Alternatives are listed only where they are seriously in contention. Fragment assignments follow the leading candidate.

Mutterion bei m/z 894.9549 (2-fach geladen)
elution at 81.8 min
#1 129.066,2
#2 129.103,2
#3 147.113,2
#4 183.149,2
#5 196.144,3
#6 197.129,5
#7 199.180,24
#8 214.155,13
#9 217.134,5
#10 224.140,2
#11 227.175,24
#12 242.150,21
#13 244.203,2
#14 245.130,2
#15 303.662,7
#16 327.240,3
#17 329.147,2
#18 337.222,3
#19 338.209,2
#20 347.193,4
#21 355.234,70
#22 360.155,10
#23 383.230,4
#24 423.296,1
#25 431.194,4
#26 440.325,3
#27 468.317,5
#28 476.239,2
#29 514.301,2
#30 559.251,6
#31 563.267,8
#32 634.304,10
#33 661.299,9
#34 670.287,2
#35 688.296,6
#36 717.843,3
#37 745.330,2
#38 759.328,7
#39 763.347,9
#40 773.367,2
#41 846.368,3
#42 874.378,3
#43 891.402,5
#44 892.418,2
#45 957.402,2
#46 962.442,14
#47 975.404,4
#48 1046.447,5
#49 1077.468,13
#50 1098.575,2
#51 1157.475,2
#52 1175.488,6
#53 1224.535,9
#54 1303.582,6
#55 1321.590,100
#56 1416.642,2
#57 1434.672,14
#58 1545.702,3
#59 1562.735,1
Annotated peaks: 147.11 [y1 +K] | 347.19 [y3 +AE] | 476.24 [y4 +E] | 563.27 [y5 +S] | 634.30 [y6 +A] | 763.35 [y7 +E] | 891.40 [y8 +Q] | 962.44 [y9 +A] | 1077.47 [y10 +D] | 1224.54 [y11 +F] | 1321.59 [y12 +P] | 661.30 [y12++] | 1434.67 [y13 +L] | 717.84 [y13++] | 1562.74 [y14 +Q] | 227.18 [b2 +IL] | 355.23 [b3 +Q] | 468.32 [b4 +L] | 129.10 [y1-H2O] | 745.33 [y7-H2O] | 874.38 [y8-NH3] | 1303.58 [y12-H2O] | 1545.70 [y14-NH3] | 337.22 [b3-H2O] | 338.21 [b3-NH3] | 199.18 [a2] | 327.24 [a3] | 440.33 [a4] | 214.16 [internal LQ-CO] | 217.13 [internal PF-CO] | 242.15 [internal LQ] | 245.13 [internal PF] | 329.15 [internal AQE] | 360.16 [internal PFD] | 431.19 [internal PFDA] | 559.25 [internal PFDAQ] | 688.30 [internal PFDAQE]
Peptide: ILQLPFDAQEASEAEK
Certainty: high
Modified residues: none; Theoretical neutral mass: 1787.8941 Da; Mass error: +0.6 ppm; Protein's organism: Streptococcus mutans; Order not shown by the fragments: A14-E15

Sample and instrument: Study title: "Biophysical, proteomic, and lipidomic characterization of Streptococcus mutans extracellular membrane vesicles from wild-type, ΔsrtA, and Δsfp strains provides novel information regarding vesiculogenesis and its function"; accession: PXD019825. Organism(s): Streptococcus mutans serotype C. Experimental condition: material: cytoplasmic membrane; medium: Terleckyj defined medium; genotype: wild type. The peptides come from proteins digested with trypsin. What were the spectra measured on? Q Exactive HF.